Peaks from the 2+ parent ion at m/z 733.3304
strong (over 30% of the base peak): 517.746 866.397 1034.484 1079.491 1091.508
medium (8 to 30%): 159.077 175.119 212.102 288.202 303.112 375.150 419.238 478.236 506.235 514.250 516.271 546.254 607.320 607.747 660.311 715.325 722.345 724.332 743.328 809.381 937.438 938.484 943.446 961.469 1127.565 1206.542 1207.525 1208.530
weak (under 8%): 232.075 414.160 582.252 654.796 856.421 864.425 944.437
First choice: TGTDGPAGSDTSPFR
Confidence: 0.99
Formula: C60H92N18O25 | Precursor mass error: -1.3 ppm | Matched intensity: 62% | Bonds covered: 11 of 14 | Protein: tRNA (adenine(58)-N(1))-methyltransferase catalytic subunit TRMT61A (TRMT61A, Q96FX7) | Protein's organism: Homo sapiens | Precursor neutral mass: 1464.646 Da | Order not shown by the fragments: T1-G2, T11-S12, P13-F14
Assignments: b2 = 159.077 | y1 = 175.119 | b4 = 375.150 | b5-18 = 414.160 | y3 = 419.238 | y10(2+) = 517.746 | y11(2+) = 546.254 | b7-18 = 582.252 | y5 = 607.320 | y6 = 722.345 | precursor-18(2+) = 724.332 | y7 = 809.381 | y8 = 866.397 | y9 = 937.438 | y10 = 1034.484 | y11 = 1091.508 | y12 = 1206.542

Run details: In terms of species, the sample is from Homo sapiens. Method used for fragmentation: HCD.